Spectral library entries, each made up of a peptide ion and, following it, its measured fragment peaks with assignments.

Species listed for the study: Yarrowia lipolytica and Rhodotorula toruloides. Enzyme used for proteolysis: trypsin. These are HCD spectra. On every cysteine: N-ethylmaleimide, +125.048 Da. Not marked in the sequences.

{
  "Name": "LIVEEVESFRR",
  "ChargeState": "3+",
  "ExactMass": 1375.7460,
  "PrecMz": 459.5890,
  "productMz": [148.218, 173.127, 175.118, 199.179, 201.122, 227.174, 229.117, 241.081, 245.076, 259.092, 283.163, 312.155, 330.165, 358.161, 397.219, 447.230, 461.740, 517.257, 526.261, 548.294, 565.322, 566.789, 575.796, 632.338, 677.336, 776.402, 820.402, 905.448, 976.473, 994.480],
  "intensity": [12, 37, 26, 197, 51, 62, 34, 11, 12, 29, 12, 14, 21, 28, 34, 12, 64, 20, 169, 13, 11, 15, 999, 169, 15, 12, 10, 17, 14, 12],
  "annotation": ["", "", "y1", "a2", "int. VE-CO", "b2", "int. VE", "int. EE-H2O", "", "int. EE", "y4^2+", "", "", "int. VEE", "y6^2+", "", "y7^2+", "y8-H2O^2+", "y8^2+", "y4-NH3", "y4", "y9-H2O^2+", "y9^2+", "y10^2+", "y5-NH3", "y6-NH3", "", "y7-NH3", "", ""]
}
Match confidence: 0.99

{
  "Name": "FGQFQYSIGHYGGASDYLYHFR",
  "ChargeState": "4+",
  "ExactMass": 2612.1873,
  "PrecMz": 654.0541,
  "productMz": [120.080, 136.075, 175.119, 177.102, 178.319, 186.087, 191.118, 199.180, 205.096, 227.175, 231.112, 276.135, 322.188, 333.157, 341.218, 387.167, 449.735, 454.304, 459.249, 544.265, 544.769, 548.254, 584.794, 585.950, 598.534, 598.782, 614.961, 622.313, 643.305, 644.842, 649.803, 650.053, 669.315, 705.998, 706.329, 711.998, 712.869, 713.362, 724.838, 735.397, 740.363, 761.025, 793.371, 797.713, 798.039, 806.403, 817.047, 821.879, 822.719, 849.909, 853.447, 858.382, 878.420, 898.461, 921.938, 966.535, 1003.471, 1067.493, 1080.574, 1088.531, 1100.524, 1108.486, 1141.036, 1285.621],
  "intensity": [999, 338, 94, 117, 215, 180, 92, 223, 173, 106, 88, 209, 133, 341, 290, 95, 185, 166, 234, 152, 550, 133, 254, 103, 313, 200, 351, 538, 161, 156, 226, 163, 572, 304, 430, 112, 88, 103, 183, 168, 600, 544, 162, 116, 245, 97, 106, 328, 215, 192, 361, 236, 135, 109, 438, 118, 797, 140, 393, 126, 88, 101, 161, 125],
  "annotation": ["immonium F", "immonium Y", "y1", "a2", "", "int. GQ", "", "", "b2", "", "", "int. QF", "y2", "b3", "", "", "y6^2+", "", "y3", "", "", "y14^3+", "", "y15^3+", "", "", "y16^3+", "y4", "y11^2+", "", "precursor-NH3^4+", "precursor-NH3^4+ isotope", "y17^3+", "", "", "y18^3+", "", "", "y12^2+", "y5", "", "y19^3+", "y13^2+", "", "", "", "", "y14^2+", "y21^3+", "", "", "b7", "y15^2+", "y6", "y16^2+", "", "y17^2+", "y18^2+", "", "", "y8", "", "y19^2+", ""]
}
Match confidence: 0.99